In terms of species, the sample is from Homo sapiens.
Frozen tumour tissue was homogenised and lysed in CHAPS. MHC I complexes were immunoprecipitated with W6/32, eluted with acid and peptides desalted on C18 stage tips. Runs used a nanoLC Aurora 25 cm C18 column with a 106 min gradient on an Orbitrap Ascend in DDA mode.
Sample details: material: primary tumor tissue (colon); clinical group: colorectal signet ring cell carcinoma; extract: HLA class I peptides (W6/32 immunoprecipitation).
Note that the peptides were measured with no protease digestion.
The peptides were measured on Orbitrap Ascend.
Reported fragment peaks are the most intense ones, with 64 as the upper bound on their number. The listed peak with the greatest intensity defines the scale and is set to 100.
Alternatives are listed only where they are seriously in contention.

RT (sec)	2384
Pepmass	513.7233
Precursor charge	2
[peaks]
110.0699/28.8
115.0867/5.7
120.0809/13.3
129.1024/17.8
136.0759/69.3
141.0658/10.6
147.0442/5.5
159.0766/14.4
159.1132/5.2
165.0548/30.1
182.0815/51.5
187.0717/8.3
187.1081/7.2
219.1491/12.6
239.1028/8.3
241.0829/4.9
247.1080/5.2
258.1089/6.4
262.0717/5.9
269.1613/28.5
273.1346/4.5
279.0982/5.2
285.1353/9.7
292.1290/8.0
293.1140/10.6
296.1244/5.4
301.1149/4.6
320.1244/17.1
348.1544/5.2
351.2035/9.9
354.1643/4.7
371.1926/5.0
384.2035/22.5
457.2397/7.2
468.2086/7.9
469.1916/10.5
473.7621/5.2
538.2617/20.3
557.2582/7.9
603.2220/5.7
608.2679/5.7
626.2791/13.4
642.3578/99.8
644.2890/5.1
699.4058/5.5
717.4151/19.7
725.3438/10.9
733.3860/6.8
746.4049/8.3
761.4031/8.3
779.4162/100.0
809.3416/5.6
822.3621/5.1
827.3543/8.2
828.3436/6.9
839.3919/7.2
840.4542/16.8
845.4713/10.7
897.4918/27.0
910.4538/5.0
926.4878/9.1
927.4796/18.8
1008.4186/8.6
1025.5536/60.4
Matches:
  QEIDASSNY (very high)
Intensity explained: 21%; Bonds covered: 6 of 8; Measured neutral mass: 1025.432 Da; Order not fixed by the main ion series: Q1-E2, D4-A5
Peak assignments: y1 +Y 182.0815 | y2 +N 296.1244 | b2 +QE 258.1089 | b3 +I 371.1926 | b5 +DA 557.2582 | b6 +S 644.2890 | y2-NH3 279.0982 | b2-NH3 241.0829 | b3-NH3 354.1643 | b4-H2O 468.2086 | b4-NH3 469.1916 | b6-H2O 626.2791 | b8-H2O 827.3543 | b8-NH3 828.3436 | imm(Y) 136.0759